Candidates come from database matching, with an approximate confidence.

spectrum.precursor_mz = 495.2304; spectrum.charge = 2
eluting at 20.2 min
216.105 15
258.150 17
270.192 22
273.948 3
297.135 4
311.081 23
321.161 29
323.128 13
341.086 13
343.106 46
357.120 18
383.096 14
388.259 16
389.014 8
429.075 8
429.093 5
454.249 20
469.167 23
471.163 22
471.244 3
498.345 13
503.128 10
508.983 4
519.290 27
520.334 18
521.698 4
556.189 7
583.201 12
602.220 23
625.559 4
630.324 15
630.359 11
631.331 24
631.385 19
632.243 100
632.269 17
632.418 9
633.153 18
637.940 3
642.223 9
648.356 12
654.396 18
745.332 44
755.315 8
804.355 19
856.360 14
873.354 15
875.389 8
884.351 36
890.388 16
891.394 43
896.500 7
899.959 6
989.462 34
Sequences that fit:
  VY(ph)QMLQK: 98%
PTMs: phosphorylation on Y2
Monoisotopic mass: 988.4453 Da
Cleavages seen: 4 of 6
Protein: Receptor-interacting serine/threonine-protein kinase 1 (RIPK1, Q13546)
Protein positions: 628-634
Protein's organism: Homo sapiens
Order not fixed by the main ion series: L5-K7
Fragment assignments:
* 258.150 = y2-NH3
* 343.106 = b2
* 388.259 = y3
* 471.163 = b3
* 519.290 = y4
* 630.324 = y5-NH3
* 873.354 = y6-NH3
* 890.388 = y6

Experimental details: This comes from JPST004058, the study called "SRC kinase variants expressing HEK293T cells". Derived from Homo sapiens. Sample conditions: strain: HEK293T; material: cell lysate; extract: TiO2 phosphopeptide enrichment. The enzyme used for digestion was trypsin.